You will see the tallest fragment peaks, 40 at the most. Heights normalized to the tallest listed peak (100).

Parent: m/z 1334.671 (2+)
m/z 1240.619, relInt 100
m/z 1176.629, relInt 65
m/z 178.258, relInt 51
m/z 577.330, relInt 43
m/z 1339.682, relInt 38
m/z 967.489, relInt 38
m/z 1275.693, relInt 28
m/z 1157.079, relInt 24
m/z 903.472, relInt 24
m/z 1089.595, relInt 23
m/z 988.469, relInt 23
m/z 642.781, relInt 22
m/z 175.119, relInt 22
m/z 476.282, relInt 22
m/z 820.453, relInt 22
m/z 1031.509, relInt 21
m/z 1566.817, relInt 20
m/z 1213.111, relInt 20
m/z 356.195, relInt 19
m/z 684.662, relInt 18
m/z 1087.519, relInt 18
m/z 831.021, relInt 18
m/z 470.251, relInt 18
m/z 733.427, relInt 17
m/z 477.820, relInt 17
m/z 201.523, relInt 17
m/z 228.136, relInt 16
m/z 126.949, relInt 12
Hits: {"LNQPSYGDLNNLVSSVM[+15.9949]SGVTTSLR": "high"}
Modifications: oxidation on M17
Monoisotopic mass: 2667.3174 Da
Explained intensity: 67%
Bonds covered: 12 of 24
Precursor neutral mass: 2667.327 Da
Stretches of unproven order: L1-N2, P4-L9, N11-L12, S14-V16, G19-V20, T22-L24
Assignments:
m/z 1240.619, relInt 100, id y12
m/z 1176.629, relInt 65, id y12-CH4SO
m/z 178.258, relInt 51, id none
m/z 577.330, relInt 43, id y5
m/z 1339.682, relInt 38, id y13
m/z 967.489, relInt 38, id y9
m/z 1275.693, relInt 28, id y13-CH4SO
m/z 1157.079, relInt 24, id y22^2+
m/z 903.472, relInt 24, id none
m/z 1089.595, relInt 23, id y11-CH4SO
m/z 988.469, relInt 23, id b9
m/z 642.781, relInt 22, id none
m/z 175.119, relInt 22, id y1
m/z 476.282, relInt 22, id y4
m/z 820.453, relInt 22, id y8
m/z 1031.509, relInt 21, id none
m/z 1566.817, relInt 20, id y15
m/z 1213.111, relInt 20, id none
m/z 356.195, relInt 19, id b3
m/z 684.662, relInt 18, id none
m/z 1087.519, relInt 18, id none
m/z 831.021, relInt 18, id none
m/z 470.251, relInt 18, id none
m/z 733.427, relInt 17, id y7
m/z 477.820, relInt 17, id none
m/z 201.523, relInt 17, id none
m/z 228.136, relInt 16, id b2
m/z 126.949, relInt 12, id none

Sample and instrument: Sample conditions: organism: Saccharomyces cerevisiae. For digestion, trypsin was used. The experiment used HCD for fragmentation.